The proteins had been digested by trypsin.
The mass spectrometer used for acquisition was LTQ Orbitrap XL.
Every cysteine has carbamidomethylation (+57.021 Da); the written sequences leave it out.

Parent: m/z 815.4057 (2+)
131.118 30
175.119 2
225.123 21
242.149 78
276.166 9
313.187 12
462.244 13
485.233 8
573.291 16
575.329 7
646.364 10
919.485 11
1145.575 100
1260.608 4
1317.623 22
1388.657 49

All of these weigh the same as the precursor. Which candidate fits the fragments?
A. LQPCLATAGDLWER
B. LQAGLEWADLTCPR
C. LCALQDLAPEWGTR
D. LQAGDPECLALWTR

The answer is LQAGDPECLALWTR, option D. b and y ion matches: 3 for A, 6 for B, 2 for C and 14 for D.

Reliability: 99%
Peak labels:
y1 175.119
b2-NH3 225.123
b2 242.149
y2 276.166
b3 313.187
y3 462.244
b5 485.233
y9²⁺ 573.291
y4 575.329
y5 646.364
y7 919.485
y9 1145.575
y10 1260.608
y11 1317.623
y12 1388.657